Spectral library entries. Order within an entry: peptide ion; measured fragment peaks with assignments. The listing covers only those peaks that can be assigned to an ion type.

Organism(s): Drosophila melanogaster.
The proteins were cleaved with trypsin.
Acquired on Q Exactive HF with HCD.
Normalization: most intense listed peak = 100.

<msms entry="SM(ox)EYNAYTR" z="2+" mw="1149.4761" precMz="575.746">
<mzs>136.076 171.077 175.120 235.076 276.168 300.120 364.116 439.234 510.267 543.749 624.314 787.376 898.410 899.397 916.418</mzs>
<intensities>5 31 10 36 8 12 18 15 19 13 38 54 14 4 100</intensities>
<assignment>"imm. Y" "b2-CH4SO" "y1" "b2" "y2" "b3-CH4SO" "b3" "y3" "y4" "precursor-CH4SO(2+)" "y5" "y6" "y7-H2O" "y7-NH3" "y7"</assignment>
</msms>
Confidence: confident, 99%

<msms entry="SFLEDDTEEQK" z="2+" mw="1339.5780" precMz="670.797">
<mzs>120.081 129.104 147.113 207.114 215.139 235.107 243.134 258.145 348.190 749.333 864.357 975.383 993.401 1106.467</mzs>
<intensities>18 7 11 100 16 51 11 13 9 16 45 11 48 43</intensities>
<assignment>"imm. F" "y1-H2O" "y1" "a2" "int(LE-CO)" "b2" "int(LE)" "y2-NH3" "b3" "y6" "y7" "y8-H2O" "y8" "y9"</assignment>
</msms>
Confidence: confident, 99%

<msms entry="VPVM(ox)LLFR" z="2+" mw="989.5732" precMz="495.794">
<mzs>70.066 72.082 86.097 120.081 169.134 175.120 197.128 322.191 344.165 348.196 414.261 435.272 446.261 457.249 548.358 631.395 695.394 730.464 794.459 827.516 891.513</mzs>
<intensities>74 55 37 100 65 12 49 7 15 5 21 12 98 5 23 41 50 29 30 14 10</intensities>
<assignment>"imm. P" "imm. V" "imm. L/I" "imm. F" "a2" "y1" "b2" "y2" "int(PVM(ox))" "y5(2+)" "y7-CH4SO(2+)" "y3" "y7(2+)" "int(PVM(ox)L)" "y4" "y5-CH4SO" "y5" "y6-CH4SO" "y6" "y7-CH4SO" "y7"</assignment>
</msms>
Confidence: confident, 99%

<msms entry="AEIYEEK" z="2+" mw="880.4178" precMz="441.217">
<mzs>84.045 86.097 102.056 129.102 130.087 136.076 147.113 173.092 183.077 201.087 258.147 265.118 276.156 293.114 387.188 405.200 568.259</mzs>
<intensities>5 40 34 9 7 92 11 100 9 60 22 13 33 17 18 16 42</intensities>
<assignment>"imm. E-H2O" "imm. L/I" "imm. E" "y1-H2O" "y1-NH3" "imm. Y" "y1" "a2" "b2-H2O" "b2" "y2-H2O" "int(YE-CO)" "y2" "int(YE)" "y3-H2O" "y3" "y4"</assignment>
</msms>
Confidence: confident, 99%

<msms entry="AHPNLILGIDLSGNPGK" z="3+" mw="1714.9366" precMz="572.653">
<mzs>129.103 143.118 147.113 171.114 201.124 204.135 209.104 212.103 229.117 283.178 286.141 301.188 325.188 399.226 438.274 472.252 505.291 533.284 559.283 618.377 646.367 672.370 759.453 787.395 816.472 957.498 1044.578 1070.589</mzs>
<intensities>17 27 21 16 27 14 14 21 14 14 14 100 29 15 20 37 14 75 83 18 81 39 31 81 77 33 22 11</intensities>
<assignment>"y1-H2O" "int(LG-CO)" "y1" "int(LG)" "int(LS)" "y2" "b2" "int(PN)" "int(ID)" "y3-H2O" "int(GID)" "y3" "int(PNL)" "int(LGID)" "int(PNLI)" "y5" "a5" "b5" "y6" "a6" "b6" "y7" "b7" "y8" "b8" "y10" "b10" "y11"</assignment>
</msms>
Confidence: confident, 99%